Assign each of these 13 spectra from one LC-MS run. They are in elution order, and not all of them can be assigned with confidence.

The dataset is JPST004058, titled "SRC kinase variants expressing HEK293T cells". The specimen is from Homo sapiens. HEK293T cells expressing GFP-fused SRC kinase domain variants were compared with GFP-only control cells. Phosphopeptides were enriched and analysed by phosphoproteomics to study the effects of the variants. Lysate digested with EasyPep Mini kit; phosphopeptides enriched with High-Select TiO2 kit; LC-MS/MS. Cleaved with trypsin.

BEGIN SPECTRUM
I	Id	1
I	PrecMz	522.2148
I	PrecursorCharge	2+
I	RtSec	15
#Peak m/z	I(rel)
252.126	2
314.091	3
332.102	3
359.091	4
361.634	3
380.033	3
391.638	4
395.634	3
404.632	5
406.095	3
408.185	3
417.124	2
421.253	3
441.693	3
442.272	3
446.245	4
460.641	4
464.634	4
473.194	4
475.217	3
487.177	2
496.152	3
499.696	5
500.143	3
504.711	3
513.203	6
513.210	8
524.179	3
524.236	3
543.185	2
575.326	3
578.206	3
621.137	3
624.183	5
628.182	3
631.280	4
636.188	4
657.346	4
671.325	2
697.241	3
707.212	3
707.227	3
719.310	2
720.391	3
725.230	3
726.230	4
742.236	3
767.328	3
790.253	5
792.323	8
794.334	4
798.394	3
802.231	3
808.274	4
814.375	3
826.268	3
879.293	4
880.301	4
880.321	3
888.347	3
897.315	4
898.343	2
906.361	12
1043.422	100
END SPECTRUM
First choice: HNY[+79.9663]ETTAK
Confidence: 95%
Mods: phosphorylation on Y3
Chemical formula: C41H63N12O18P
Precursor error: +2.8 ppm
Explained intensity: 45%
Fragment annotation:
513.210,parent-H2O^2+
624.183,b4
725.230,b5
792.323,y6
808.274,b6-H2O
888.347,y7-H2O
897.315,b7
906.361,y7
1043.422,parent

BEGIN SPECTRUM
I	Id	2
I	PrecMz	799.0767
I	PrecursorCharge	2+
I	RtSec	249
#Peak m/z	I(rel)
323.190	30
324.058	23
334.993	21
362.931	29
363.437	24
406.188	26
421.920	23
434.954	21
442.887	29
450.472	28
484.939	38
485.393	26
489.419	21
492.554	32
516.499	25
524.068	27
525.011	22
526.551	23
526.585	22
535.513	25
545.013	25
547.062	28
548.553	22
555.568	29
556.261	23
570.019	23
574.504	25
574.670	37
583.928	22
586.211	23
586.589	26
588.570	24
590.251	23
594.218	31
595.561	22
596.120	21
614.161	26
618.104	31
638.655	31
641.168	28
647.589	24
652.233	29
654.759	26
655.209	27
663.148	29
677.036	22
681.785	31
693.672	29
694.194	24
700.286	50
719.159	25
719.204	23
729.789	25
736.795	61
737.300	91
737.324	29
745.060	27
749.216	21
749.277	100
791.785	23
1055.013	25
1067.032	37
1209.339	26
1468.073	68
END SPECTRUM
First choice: none found

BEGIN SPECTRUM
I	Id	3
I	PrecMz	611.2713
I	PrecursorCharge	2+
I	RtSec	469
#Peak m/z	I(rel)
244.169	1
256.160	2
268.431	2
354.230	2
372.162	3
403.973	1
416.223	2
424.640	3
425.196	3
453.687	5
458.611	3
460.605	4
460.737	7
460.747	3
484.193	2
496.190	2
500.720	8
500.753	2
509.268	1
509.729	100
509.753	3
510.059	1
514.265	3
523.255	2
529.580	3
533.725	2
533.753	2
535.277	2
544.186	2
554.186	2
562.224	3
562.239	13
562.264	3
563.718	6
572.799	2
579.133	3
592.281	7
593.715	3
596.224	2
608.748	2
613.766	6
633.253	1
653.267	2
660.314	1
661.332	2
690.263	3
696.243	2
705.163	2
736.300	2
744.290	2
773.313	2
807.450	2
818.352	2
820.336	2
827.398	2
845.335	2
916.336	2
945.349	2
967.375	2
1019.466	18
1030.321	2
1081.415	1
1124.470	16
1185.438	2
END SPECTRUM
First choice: PFFGNTFS[+79.9663]PK
Confidence: 25%
Runners-up: PFFGNT[+79.9663]FSPK (5%)
The site of the modification is ambiguous.
Fragment annotation for the first candidate:
244.169,y2
773.313,y6
1124.470,y9

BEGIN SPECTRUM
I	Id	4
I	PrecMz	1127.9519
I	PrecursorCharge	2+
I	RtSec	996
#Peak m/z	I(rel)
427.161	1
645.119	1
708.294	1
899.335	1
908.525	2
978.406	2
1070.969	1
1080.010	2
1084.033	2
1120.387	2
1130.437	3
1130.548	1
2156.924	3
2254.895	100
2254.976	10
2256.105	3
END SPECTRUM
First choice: unknown

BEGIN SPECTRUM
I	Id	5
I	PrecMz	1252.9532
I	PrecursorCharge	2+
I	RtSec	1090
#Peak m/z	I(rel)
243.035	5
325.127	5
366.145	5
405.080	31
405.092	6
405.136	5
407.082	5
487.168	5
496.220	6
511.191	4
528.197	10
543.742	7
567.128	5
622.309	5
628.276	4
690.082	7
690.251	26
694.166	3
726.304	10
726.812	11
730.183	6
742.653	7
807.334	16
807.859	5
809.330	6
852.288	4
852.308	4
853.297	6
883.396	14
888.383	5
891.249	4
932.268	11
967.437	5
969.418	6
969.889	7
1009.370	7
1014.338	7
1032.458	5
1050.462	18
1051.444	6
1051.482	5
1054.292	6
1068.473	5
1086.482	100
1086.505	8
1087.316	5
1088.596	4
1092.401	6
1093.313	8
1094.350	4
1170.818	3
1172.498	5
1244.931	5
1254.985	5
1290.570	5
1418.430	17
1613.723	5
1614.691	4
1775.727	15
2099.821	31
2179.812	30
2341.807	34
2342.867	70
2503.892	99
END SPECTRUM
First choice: none found

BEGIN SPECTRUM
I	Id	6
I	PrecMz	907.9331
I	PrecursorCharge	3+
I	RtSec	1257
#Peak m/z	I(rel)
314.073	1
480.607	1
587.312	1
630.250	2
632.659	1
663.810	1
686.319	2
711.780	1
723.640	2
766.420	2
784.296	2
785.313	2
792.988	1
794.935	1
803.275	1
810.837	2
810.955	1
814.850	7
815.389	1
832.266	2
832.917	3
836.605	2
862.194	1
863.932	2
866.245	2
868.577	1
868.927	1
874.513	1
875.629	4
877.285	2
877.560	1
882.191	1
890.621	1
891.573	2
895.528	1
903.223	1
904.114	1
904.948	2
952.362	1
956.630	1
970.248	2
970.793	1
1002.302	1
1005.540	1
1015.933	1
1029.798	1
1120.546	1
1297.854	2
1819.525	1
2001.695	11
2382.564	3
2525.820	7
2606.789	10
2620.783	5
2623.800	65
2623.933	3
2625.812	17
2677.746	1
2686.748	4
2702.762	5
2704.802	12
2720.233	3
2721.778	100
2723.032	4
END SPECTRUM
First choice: unidentified

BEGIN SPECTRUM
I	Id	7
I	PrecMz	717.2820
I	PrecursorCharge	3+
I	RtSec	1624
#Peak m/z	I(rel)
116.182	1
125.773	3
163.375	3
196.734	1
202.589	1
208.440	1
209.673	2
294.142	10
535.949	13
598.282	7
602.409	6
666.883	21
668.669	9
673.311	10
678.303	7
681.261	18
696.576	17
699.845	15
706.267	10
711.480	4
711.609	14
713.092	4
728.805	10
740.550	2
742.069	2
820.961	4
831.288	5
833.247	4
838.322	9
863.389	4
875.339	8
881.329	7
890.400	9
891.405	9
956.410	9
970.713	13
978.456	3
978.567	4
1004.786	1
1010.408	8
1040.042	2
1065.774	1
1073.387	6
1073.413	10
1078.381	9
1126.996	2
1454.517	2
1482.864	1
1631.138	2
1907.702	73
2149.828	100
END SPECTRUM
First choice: none found

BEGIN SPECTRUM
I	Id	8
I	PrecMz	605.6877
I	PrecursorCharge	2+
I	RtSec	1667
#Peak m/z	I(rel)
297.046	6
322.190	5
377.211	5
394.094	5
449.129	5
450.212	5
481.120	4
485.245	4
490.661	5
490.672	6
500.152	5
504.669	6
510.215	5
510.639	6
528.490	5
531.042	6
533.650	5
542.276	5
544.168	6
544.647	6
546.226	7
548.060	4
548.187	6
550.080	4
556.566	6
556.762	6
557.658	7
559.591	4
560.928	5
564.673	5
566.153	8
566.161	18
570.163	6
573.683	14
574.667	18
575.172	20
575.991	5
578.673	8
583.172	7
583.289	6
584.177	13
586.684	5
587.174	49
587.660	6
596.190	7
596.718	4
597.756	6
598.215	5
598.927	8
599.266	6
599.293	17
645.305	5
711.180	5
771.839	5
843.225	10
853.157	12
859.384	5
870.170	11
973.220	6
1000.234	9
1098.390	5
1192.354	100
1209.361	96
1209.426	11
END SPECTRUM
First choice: unknown

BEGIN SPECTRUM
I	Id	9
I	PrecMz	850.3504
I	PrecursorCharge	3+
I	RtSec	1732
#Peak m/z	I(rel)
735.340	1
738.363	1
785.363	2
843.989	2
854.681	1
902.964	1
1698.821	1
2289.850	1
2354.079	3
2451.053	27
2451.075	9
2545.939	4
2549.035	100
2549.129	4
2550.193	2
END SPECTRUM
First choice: unidentified

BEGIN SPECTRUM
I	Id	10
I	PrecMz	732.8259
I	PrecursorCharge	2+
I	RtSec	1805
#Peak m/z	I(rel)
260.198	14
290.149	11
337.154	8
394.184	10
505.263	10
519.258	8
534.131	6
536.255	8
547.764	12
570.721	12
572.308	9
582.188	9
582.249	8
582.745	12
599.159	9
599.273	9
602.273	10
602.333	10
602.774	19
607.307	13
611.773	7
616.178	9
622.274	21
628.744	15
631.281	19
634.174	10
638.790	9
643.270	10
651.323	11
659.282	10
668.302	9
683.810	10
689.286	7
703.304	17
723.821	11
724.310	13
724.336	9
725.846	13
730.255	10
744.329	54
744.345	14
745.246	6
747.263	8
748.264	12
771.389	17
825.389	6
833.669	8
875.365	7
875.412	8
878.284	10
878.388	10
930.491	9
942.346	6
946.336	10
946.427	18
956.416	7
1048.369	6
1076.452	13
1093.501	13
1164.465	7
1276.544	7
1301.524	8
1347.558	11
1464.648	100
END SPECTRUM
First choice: STLSSNMPY[+79.9663]GLSK
Confidence: 80%
Fragment annotation:
582.249,y10^2+
638.790,y11^2+
703.304,b7-H2O
723.821,parent-H2O^2+
724.310,parent-NH3^2+
744.329,y6
875.365,y7
1076.452,y9
1276.544,y11
1301.524,b12-NH3
1464.648,parent

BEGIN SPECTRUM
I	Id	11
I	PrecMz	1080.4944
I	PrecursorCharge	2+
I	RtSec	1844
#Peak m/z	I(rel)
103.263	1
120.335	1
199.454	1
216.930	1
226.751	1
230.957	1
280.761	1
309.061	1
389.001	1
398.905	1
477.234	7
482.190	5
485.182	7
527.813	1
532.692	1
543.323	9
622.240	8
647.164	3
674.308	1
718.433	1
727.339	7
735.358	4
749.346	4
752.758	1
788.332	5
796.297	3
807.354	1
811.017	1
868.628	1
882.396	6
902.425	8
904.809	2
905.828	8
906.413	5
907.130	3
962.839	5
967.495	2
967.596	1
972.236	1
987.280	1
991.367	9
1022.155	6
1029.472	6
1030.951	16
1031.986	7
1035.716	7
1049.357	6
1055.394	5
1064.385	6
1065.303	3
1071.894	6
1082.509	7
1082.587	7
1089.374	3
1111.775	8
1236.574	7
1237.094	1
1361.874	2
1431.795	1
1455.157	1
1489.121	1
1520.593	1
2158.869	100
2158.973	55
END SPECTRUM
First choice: not identified

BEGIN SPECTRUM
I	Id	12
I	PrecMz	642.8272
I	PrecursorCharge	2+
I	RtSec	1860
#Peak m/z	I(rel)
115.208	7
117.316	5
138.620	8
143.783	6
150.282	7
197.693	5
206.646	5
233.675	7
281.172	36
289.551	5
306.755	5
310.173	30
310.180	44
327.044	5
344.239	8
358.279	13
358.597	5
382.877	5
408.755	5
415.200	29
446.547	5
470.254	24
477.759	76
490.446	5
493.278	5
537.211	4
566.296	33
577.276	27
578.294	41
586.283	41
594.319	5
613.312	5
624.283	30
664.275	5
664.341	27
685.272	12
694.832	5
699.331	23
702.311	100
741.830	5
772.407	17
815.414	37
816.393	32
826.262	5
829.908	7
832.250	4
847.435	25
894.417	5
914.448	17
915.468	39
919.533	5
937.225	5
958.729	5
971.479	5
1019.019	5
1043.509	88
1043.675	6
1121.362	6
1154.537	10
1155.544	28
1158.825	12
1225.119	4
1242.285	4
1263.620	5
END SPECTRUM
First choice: LQEVLNDYYK
Confidence: 85%
Mods: none
Chemical formula: C59H89N13O19
Precursor error: +0.1 ppm
Explained intensity: 32%
Fragment annotation:
310.173,y2
470.254,b4
577.276,y9-H2O^2+
586.283,y9^2+
685.272,y5-NH3
702.311,y5
914.448,y7
1043.509,y8
1154.537,y9-NH3

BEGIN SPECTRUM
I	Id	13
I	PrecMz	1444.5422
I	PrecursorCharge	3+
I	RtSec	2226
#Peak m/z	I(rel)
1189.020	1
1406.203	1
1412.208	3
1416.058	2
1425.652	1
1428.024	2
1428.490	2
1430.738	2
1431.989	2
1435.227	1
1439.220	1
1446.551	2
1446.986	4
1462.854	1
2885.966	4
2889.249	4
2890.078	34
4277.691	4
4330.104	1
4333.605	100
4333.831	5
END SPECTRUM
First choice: SGRC[+57.0215]ISSKWHC[+57.0215]DSDDDC[+57.0215]GDGSDEVGC[+57.0215]VHS[+79.9663]C[+57.0215]FDNQFR
Confidence: 10%
Runners-up: S[+79.9663]GRC[+57.0215]ISSKWHC[+57.0215]DSDDDC[+57.0215]GDGSDEVGC[+57.0215]VHSC[+57.0215]FDNQFR (10%); SGRC[+57.0215]ISSKWHC[+57.0215]DS[+79.9663]DDDC[+57.0215]GDGSDEVGC[+57.0215]VHSC[+57.0215]FDNQFR (5%); SGRC[+57.0215]ISSKWHC[+57.0215]DSDDDC[+57.0215]GDGS[+79.9663]DEVGC[+57.0215]VHSC[+57.0215]FDNQFR (5%)
The site of the modification is ambiguous.
Fragment annotation for the first candidate: no ion series assigned